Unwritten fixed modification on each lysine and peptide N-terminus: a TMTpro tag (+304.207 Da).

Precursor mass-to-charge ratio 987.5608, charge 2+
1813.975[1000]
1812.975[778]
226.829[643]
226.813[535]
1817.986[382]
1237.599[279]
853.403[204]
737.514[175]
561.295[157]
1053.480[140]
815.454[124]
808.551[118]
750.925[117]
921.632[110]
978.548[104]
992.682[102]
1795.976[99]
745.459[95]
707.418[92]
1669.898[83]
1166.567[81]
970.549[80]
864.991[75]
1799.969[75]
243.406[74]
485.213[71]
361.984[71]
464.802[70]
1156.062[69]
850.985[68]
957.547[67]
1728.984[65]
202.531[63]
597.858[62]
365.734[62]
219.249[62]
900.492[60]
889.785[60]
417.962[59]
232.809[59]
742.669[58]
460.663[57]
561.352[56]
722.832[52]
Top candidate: KAIAEYESEVAR
Assignment confidence: 0.99
Also possible: none
Modified residues: only the fixed ones | Chemical formula: C75[13C]14H146N18[15N]4O27 | Intensity explained: 30% | Cleavages seen: 10 of 11 | Species: Bdellovibrio bacteriovorus | Measured neutral mass: 1973.107 Da | Residues whose order the peaks leave open: Y6-E7
Ions assigned:
561.295: y5
707.418: b7^2
737.514: b1
750.925: b8^2
808.551: b2
815.454: b9^2
853.403: y7
864.991: b10^2
900.492: b11^2
921.632: b3
978.548: parent-H2O^2
992.682: b4
1053.480: y9
1166.567: y10
1237.599: y11
1728.984: b10
1799.969: b11

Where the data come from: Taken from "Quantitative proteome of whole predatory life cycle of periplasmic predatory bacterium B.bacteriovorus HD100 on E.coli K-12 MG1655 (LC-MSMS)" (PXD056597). The sample analysed here came from Bdellovibrio bacteriovorus HD100. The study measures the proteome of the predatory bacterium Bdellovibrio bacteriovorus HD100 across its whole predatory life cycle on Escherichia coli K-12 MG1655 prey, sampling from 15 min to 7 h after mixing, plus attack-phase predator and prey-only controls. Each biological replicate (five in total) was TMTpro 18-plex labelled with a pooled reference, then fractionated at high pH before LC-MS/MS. Sample conditions: strain: HD100 and K-12 MG1655; material: cell pellet; genotype: wild type; medium: Ca/HEPES buffer. The digest was prepared with trypsin. Instrument = Orbitrap Fusion Lumos.